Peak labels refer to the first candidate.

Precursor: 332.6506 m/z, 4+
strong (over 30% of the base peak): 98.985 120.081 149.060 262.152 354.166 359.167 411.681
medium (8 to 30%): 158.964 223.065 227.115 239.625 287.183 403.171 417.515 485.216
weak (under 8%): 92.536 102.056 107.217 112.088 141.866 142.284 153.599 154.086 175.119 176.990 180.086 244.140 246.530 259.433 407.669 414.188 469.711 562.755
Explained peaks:
ion	m/z
y1	175.119
y2	262.152
y5++	354.166
y6++	411.681
y7++	485.216
y9+++	414.188
b2	244.140
b3	359.167
b3++	180.086
y6-NH3++	403.171
b2-NH3	227.115
immonium E	102.056
immonium R-NH3	112.088
immonium F	120.081
Sequence: SRDFDRC(cam)ESR
Reliability: near certain, 99%
Calculated monoisotopic mass: 1326.5735 Da; Precursor mass error: -0.2 ppm; Cleavages seen: 7 of 9; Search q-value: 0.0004; Residues the ladder does not order: R6-E8

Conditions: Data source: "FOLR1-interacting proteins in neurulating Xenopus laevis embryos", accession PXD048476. Sample source (organism): Xenopus laevis. The digest was prepared with trypsin. Spectrometer: Q Exactive.